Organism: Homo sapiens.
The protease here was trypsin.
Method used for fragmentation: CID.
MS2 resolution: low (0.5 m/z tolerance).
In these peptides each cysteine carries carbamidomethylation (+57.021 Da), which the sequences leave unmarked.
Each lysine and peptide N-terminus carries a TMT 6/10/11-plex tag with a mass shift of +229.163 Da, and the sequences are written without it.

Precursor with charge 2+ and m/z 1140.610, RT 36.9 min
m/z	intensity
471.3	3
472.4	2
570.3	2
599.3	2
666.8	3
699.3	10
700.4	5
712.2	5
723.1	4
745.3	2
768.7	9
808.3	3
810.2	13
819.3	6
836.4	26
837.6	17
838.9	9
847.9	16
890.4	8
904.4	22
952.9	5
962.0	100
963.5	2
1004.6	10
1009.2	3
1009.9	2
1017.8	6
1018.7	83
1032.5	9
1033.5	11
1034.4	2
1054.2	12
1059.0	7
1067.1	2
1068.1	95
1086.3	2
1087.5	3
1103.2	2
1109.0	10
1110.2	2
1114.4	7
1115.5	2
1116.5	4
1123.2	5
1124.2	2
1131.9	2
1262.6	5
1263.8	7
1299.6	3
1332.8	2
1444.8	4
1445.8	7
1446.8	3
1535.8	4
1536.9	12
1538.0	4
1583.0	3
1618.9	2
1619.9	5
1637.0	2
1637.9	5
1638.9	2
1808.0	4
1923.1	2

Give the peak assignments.
745.3 = y7 | 1018.7 = y9 | 1444.8 = y13 | 471.3 = b2 | 699.3 = b4 | 836.4 = b5 | 1032.5 = b7 | 1262.6 = b9 | 1535.8 = b11 | 768.7 = b11++ | 1637.0 = b12 | 904.4 = b14++ | 962.0 = b15++ | 819.3 = b5-NH3 | 1116.5 = b8-NH3 | 1619.9 = b12-NH3 | 808.3 = a5 | 1004.6 = a7 | 700.4 = b4 iso1 | 837.6 = b5 iso1

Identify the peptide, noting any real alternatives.
LQVEHPVTECITGLDLVQ (99%)

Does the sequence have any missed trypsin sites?
The peptide contains none.

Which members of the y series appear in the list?
y7, y9 and y13.

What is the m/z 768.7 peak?
That peak, m/z 768.7, is b11++: the first 11 residues (LQVEHPVTECI), charge 2+.